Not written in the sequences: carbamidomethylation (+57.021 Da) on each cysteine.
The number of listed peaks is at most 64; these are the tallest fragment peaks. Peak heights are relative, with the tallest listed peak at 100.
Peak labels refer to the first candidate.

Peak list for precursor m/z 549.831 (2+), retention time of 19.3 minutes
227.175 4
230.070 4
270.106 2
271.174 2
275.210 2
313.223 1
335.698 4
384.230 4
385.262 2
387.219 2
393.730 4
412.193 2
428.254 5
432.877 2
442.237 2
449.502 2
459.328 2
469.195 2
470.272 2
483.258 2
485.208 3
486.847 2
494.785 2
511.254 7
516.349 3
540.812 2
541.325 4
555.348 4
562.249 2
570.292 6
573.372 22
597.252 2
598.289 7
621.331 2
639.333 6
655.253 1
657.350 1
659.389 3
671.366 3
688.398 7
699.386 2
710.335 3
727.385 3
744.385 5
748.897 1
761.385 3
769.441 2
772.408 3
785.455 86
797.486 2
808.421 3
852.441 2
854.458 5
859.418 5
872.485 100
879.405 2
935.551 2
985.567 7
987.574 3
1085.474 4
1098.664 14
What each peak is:
275.21: y2 +KK
459.33: y4 +AL
516.35: y5 +G
573.37: y6 +G
688.40: y7 +D
785.46: y8 +P
872.49: y9 +S
985.57: y10 +I
227.18: b2 +LI
671.37: y7-NH3
335.70: y7-H2O 2+
270.11: int PDG
313.22: int ALK
511.25: int PDGGAL
Peptide matches:
1. LISPDGGALKK (99%)
PTMs: none; Formula: C49H87N13O15; Share of listed intensity explained: 63%; Cleavages seen: 8 of 10; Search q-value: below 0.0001; Precursor neutral mass: 1097.647 Da; Residues whose order the peaks leave open: A8-L9

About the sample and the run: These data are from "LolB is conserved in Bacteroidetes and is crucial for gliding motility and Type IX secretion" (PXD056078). The analysed material came from Flavobacterium johnsoniae. Outer membrane fractions of Flavobacterium johnsoniae wild type and lolA1 or lolB1 deletion strains grown in rich CYE medium were compared by label-free proteomics. The aim was to see which outer membrane proteins and lipoproteins, especially gliding and Type IX secretion components, depend on LolA1 and LolB1. The protease used was trypsin. Mass spectrometer: timsTOF Pro.